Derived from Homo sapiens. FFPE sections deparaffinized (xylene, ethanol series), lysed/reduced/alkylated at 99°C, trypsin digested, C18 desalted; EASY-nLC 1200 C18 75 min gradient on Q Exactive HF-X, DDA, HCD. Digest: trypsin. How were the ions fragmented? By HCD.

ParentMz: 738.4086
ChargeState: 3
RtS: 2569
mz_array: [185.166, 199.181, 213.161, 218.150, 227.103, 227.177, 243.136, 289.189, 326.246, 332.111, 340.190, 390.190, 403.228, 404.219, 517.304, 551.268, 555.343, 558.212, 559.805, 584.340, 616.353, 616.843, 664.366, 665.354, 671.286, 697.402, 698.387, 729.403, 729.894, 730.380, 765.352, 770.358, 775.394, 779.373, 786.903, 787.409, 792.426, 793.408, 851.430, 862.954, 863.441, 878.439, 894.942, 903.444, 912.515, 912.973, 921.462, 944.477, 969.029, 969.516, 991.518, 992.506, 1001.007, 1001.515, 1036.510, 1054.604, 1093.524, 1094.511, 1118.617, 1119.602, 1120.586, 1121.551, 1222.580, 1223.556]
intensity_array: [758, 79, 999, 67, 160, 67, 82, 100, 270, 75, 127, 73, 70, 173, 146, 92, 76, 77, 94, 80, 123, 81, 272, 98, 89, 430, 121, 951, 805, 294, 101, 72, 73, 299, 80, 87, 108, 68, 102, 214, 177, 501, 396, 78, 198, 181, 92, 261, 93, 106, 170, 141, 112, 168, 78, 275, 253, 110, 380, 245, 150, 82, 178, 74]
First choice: no reliable match
Observed mass: 2212.204 Da